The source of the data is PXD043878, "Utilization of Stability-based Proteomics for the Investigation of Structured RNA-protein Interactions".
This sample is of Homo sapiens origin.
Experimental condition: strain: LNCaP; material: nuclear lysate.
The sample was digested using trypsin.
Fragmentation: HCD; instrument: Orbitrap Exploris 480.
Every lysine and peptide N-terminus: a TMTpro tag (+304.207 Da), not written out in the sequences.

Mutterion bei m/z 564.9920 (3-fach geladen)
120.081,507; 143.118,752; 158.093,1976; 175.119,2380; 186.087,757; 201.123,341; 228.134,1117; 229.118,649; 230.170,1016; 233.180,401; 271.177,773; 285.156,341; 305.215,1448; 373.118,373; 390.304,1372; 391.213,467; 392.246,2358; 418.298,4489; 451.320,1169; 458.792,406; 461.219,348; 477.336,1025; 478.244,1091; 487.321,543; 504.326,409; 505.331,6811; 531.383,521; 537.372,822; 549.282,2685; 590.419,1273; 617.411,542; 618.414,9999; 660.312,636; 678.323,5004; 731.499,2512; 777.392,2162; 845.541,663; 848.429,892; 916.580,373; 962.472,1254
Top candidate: SLLINAVEASCIR [0.99]
Modifications: only the fixed ones
Matched intensity: 80%
Bonds covered: 11 of 12
Order not shown by the fragments: C11-I12
Ions assigned:
| m/z | ion |
|---|---|
| 158.093 | y1-NH3 |
| 175.119 | y1 |
| 186.087 | internal-NA |
| 201.123 | internal-VE-CO |
| 228.134 | internal-IN |
| 229.118 | internal-VE |
| 271.177 | y2-NH3 |
| 285.156 | internal-NAV |
| 305.215 | tag ion |
| 391.213 | y3 |
| 392.246 | b1 |
| 461.219 | y4-NH3 |
| 477.336 | a2 |
| 478.244 | y4 |
| 487.321 | b2-H2O |
| 505.331 | b2 |
| 549.282 | y5 |
| 590.419 | a3 |
| 618.414 | b3 |
| 660.312 | y6-H2O |
| 678.323 | y6 |
| 731.499 | b4 |
| 777.392 | y7 |
| 845.541 | b5 |
| 848.429 | y8 |
| 916.580 | b6 |
| 962.472 | y9 |